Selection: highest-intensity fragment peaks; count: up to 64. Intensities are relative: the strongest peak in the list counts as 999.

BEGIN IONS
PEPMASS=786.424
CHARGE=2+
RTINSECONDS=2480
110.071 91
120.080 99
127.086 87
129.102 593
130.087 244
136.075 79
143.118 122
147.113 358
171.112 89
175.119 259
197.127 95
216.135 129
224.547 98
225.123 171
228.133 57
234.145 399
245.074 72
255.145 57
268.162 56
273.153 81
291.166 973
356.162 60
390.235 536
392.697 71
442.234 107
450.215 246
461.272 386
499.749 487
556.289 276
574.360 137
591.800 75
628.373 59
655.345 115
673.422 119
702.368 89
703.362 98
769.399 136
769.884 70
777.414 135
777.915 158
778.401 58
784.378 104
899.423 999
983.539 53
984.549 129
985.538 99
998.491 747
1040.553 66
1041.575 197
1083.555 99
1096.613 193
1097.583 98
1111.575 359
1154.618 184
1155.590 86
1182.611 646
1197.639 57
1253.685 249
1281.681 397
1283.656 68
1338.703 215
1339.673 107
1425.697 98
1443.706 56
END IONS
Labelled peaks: 147.113 (y1) | 234.145 (y2) | 291.166 (y3) | 390.235 (y4) | 461.272 (y5) | 574.360 (y6) | 673.422 (y7) | 556.289 (b4) | 899.423 (b7) | 450.215 (b7++) | 998.491 (b8) | 499.749 (b8++) | 1111.575 (b9) | 1182.611 (b10) | 1281.681 (b11) | 1338.703 (b12) | 129.102 (y1-H2O) | 130.087 (y1-NH3) | 216.135 (y2-H2O) | 273.153 (y3-H2O) | 1154.618 (a10) | 1253.685 (a11) | 777.414 (precursor-H2O++) | 777.915 (precursor-NH3++) | 143.118 (internal AV-CO) | 171.112 (internal AV) | 228.133 (internal AVG) | 442.234 (internal VENV)
Sequence: (+57.02)-RVENVEDVLAVGSK - possible, 50%; or RVE(+57.02)NVEDVLAVGSK - unlikely, 15%
Measured neutral mass: 1570.833 Da

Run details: Origin (species): Streptomyces peucetius subsp. caesius. The industrial Streptomyces peucetius strain G001 was engineered with aclarubicin and rhodomycin pathway genes and a dnrS deletion to produce N,N-dimethylated anthracyclines. Label-free quantitative proteomics of the engineered strain MAG304, grown in E1 medium and harvested after 2, 3 or 4 days, was used to check whether the P450 DoxA is abundant enough. The peptides come from proteins digested with trypsin. Acquisition: HCD on Q Exactive HF.